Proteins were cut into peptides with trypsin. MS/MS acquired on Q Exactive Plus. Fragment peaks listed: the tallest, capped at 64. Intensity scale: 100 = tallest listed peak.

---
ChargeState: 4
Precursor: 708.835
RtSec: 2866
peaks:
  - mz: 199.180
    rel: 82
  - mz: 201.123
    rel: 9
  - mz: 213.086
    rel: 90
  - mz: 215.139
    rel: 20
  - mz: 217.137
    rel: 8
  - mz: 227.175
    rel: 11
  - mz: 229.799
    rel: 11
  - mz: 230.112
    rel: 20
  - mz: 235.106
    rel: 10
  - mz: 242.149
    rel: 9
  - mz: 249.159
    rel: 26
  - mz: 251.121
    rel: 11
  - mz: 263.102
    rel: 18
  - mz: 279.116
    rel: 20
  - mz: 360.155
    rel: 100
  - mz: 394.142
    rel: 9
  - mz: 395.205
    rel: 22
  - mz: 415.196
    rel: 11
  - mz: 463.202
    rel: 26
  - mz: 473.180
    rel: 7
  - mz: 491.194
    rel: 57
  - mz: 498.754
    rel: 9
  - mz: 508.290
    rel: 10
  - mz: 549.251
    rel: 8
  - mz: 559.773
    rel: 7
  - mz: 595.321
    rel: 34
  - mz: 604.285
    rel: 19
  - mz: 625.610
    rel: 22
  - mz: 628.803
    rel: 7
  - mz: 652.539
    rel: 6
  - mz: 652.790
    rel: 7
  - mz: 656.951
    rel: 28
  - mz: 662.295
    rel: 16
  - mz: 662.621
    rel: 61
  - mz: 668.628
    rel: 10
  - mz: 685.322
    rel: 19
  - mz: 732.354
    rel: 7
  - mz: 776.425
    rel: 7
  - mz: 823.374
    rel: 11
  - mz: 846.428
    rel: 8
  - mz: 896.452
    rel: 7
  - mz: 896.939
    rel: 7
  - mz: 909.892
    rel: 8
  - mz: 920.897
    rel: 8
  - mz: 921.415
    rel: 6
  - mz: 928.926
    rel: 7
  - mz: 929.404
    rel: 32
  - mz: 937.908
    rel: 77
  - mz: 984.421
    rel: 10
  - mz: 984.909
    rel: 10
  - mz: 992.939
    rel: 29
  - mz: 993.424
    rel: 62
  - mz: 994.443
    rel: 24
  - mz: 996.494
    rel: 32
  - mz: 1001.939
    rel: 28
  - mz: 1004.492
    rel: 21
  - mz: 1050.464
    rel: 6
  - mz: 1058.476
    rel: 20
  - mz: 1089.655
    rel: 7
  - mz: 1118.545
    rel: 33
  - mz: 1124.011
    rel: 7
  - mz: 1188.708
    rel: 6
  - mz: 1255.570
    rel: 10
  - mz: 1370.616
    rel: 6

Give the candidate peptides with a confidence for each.
IIPDFMIQGGDFENHNGTGGHSIYGR
Probability correct: 99%
Competing matches: none

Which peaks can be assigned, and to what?
a2 (199.180) | int. SI (201.123) | int. PD (213.086) | b2 (227.175) | int. DF-CO (235.106) | int. IQ (242.149) | int. FM-CO (251.121) | int. DF (263.102) | int. FM (279.116) | int. PDF (360.155) | int. DFM (394.142) | y3 (395.205) | y8-NH3^2+ (415.196) | int. PDFM (491.194) | y4 (508.290) | y15^3+ (549.251) | y11^2+ (559.773) | y5 (595.321) | int. PDFMI (604.285) | y18^3+ (625.610) | y13^2+ (685.322) | y15^2+ (823.374) | y8 (846.428) | y18-NH3^2+ (929.404) | y18^2+ (937.908) | y19-H2O^2+ (992.939) | y19-NH3^2+ (993.424) | y19^2+ (1001.939) | y10 (1004.492) | y20^2+ (1058.476) | y11 (1118.545) | y21^2+ (1124.011) | y12 (1255.570)

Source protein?
Peptidyl-prolyl cis-trans isomerase (TGGT1_221210, A0A125YG57), residues 70 to 95.

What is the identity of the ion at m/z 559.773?
The peak at m/z 559.773 belongs to y11^2+, i.e. the last 11 residues (NGTGGHSIYGR), charge 2+.